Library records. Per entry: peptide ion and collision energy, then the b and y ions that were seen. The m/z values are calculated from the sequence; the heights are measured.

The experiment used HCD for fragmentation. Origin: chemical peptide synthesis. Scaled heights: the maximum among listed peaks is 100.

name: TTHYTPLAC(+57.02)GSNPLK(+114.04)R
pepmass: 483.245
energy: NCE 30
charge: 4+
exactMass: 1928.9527
ms2:
  175.119: 21  # y1
  203.103: 3  # b2
  302.640: 6  # b5^2
  314.200: 29  # y4^2
  340.162: 12  # b3
  351.166: 34  # b6^2
  407.708: 10  # b7^2
  417.257: 47  # y2
  443.227: 11  # b8^2
  503.225: 13  # b4
  523.264: 37  # y8^2
  530.341: 6  # y3
  558.783: 18  # y9^2
  604.273: 60  # b5
  615.325: 7  # y10^2
  627.394: 100  # y4
  663.851: 7  # y11^2
  701.325: 14  # b6
  741.437: 24  # y5
  814.409: 19  # b7
  828.469: 17  # y6
  885.490: 53  # y7

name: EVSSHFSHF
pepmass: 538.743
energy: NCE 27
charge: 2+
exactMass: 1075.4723
ms2:
  166.086: 19  # y1
  229.118: 23  # b2
  303.145: 14  # y2
  316.150: 3  # b3
  337.656: 11  # y5^2
  381.172: 9  # y6^2
  390.177: 15  # y3
  424.688: 60  # y7^2
  456.204: 36  # b8^2
  474.222: 21  # y8^2
  537.246: 24  # y4
  540.241: 4  # b5
  674.305: 19  # y5
  687.310: 4  # b6
  761.337: 19  # y6
  774.342: 7  # b7
  848.369: 100  # y7
  911.401: 10  # b8
  947.437: 3  # y8

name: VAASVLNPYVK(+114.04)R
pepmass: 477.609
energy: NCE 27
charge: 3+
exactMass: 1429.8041
ms2:
  171.113: 34  # b2
  175.119: 7  # y1
  242.150: 6  # b3
  258.666: 1  # y3^2
  329.182: 11  # b4
  340.198: 1  # y4^2
  388.724: 70  # y5^2
  417.257: 18  # y2
  428.250: 11  # b5
  445.746: 9  # y6^2
  502.288: 2  # y7^2
  516.325: 54  # y3
  541.334: 4  # b6
  551.822: 2  # y8^2
  630.857: 4  # y10^2
  655.377: 11  # b7
  666.375: 4  # y11^2
  679.389: 24  # y4
  752.430: 1  # b8
  776.441: 100  # y5
  890.484: 28  # y6
  1003.568: 10  # y7
  1102.637: 1  # y8

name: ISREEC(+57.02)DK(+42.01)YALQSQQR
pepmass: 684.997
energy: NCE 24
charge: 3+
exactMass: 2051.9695
ms2:
  175.119: 9  # y1
  201.123: 1  # b2
  303.178: 13  # y2
  323.667: 10  # y5^2
  380.209: 17  # y6^2
  415.728: 8  # y7^2
  431.236: 17  # y3
  497.259: 12  # y8^2
  518.268: 75  # y4
  530.740: 48  # b8^2
  582.312: 2  # y9^2
  612.272: 51  # b9^2
  615.310: 2  # b5
  646.327: 100  # y5
  647.790: 81  # b10^2
  704.332: 24  # b11^2
  759.411: 80  # y6
  768.362: 15  # b12^2
  775.340: 5  # b6
  811.878: 9  # b13^2
  830.448: 80  # y7
  875.907: 1  # b14^2
  890.367: 10  # b7
  926.934: 1  # y14^2
  939.936: 2  # b15^2
  970.450: 2  # y15^2
  993.511: 38  # y8
  1060.473: 40  # b8
  1223.536: 19  # b9
  1294.573: 30  # b10
  1407.657: 9  # b11

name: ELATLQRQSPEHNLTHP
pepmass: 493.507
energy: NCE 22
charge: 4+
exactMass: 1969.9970
ms2:
  116.071: 11  # y1
  243.134: 4  # b2
  415.219: 4  # b4
  439.222: 8  # y11^3
  472.733: 7  # y8^2
  481.908: 42  # y12^3
  516.249: 4  # y9^2
  519.602: 73  # y13^3
  553.285: 82  # y14^3
  576.964: 100  # y15^3
  580.278: 3  # y10^2
  581.304: 3  # y5
  619.318: 1  # b16^3
  627.328: 51  # b11^2

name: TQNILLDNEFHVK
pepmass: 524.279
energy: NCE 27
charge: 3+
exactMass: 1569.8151
ms2:
  147.113: 18  # y1
  230.114: 100  # b2
  246.181: 17  # y2
  265.658: 4  # y4^2
  330.179: 2  # y5^2
  344.156: 32  # b3
  383.240: 20  # y3
  387.201: 23  # y6^2
  444.714: 24  # y7^2
  457.241: 57  # b4
  501.256: 35  # y8^2
  530.309: 40  # y4
  557.798: 69  # y9^2
  570.325: 39  # b5
  614.340: 25  # y10^2
  659.351: 21  # y5
  671.362: 90  # y11^2
  683.409: 6  # b6
  735.391: 10  # y12^2
  773.394: 40  # y6
  798.436: 4  # b7
  888.421: 88  # y7
  912.479: 2  # b8
  1001.505: 65  # y8
  1114.589: 51  # y9

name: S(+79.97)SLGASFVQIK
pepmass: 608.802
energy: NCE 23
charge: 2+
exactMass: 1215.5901
ms2:
  147.113: 22  # y1
  255.038: 16  # b2
  260.197: 12  # y2
  368.122: 4  # b3
  388.255: 16  # y3
  425.143: 6  # b4
  481.787: 7  # y9^2
  487.324: 18  # y4
  496.180: 6  # b5
  634.392: 31  # y5
  721.424: 78  # y6
  792.461: 22  # y7
  849.483: 100  # y8
  957.408: 3  # b9
  962.567: 16  # y9
  1070.492: 4  # b10

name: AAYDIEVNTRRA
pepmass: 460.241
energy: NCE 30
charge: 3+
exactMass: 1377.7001
ms2:
  143.081: 13  # b2
  358.712: 9  # y6^2
  423.233: 11  # y7^2
  479.775: 54  # y8^2
  537.289: 61  # y9^2
  618.820: 100  # y10^2
  654.339: 29  # y11^2

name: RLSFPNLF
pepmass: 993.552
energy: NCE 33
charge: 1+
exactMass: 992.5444
ms2:
  270.192: 23  # b2
  357.224: 27  # b3
  490.266: 100  # y4
  504.293: 69  # b4
  637.334: 32  # y5
  715.389: 54  # b6
  828.473: 55  # b7

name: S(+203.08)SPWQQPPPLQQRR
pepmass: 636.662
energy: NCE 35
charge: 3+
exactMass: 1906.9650
ms2:
  175.119: 28  # y1
  399.241: 4  # y6^2
  447.767: 11  # y7^2
  496.293: 100  # y8^2
  560.323: 20  # y9^2
  624.352: 28  # y10^2
  717.392: 19  # y11^2
  765.918: 65  # y12^2
  809.434: 5  # y13^2
  894.527: 15  # y7
  991.580: 54  # y8
  1119.638: 8  # y9

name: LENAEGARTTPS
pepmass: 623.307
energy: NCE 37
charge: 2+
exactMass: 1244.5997
ms2:
  203.103: 74  # y2
  243.134: 40  # b2
  304.150: 5  # y3
  357.177: 16  # b3
  428.214: 7  # b4
  561.299: 7  # y5
  632.336: 8  # y6
  689.358: 82  # y7
  818.400: 70  # y8
  841.416: 4  # b8
  889.437: 51  # y9
  942.464: 6  # b9
  1003.480: 100  # y10
  1043.512: 16  # b10
  1132.523: 19  # y11

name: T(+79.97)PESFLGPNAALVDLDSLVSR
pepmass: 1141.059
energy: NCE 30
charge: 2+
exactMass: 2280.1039
ms2:
  175.119: 11  # y1
  262.151: 21  # y2
  279.074: 7  # b2
  361.219: 11  # y3
  408.117: 5  # b3
  495.149: 7  # b4
  561.336: 32  # y5
  676.362: 13  # y6
  735.402: 7  # y14^2
  763.912: 7  # y15^2
  789.446: 29  # y7
  820.454: 10  # y16^2
  904.473: 50  # y8
  937.505: 15  # y18^2
  1003.542: 34  # y9
  1050.552: 13  # y20^2
  1116.626: 39  # y10
  1187.663: 43  # y11
  1258.700: 12  # y12
  1469.796: 49  # y14
  1526.817: 100  # y15
  1639.901: 22  # y16
  1874.002: 8  # y18

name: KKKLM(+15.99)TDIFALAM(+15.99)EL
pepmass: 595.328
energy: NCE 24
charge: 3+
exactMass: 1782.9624
ms2:
  129.102: 2  # b2^2
  132.102: 15  # y1
  261.145: 16  # y2
  408.180: 15  # y3
  431.247: 2  # b7^2
  479.217: 6  # y4
  487.789: 5  # b8^2
  561.323: 7  # b9^2
  592.301: 2  # y5
  596.842: 32  # b10^2
  653.384: 60  # b11^2
  688.902: 100  # b12^2
  762.420: 65  # b13^2
  826.941: 38  # b14^2
  1192.676: 1  # b10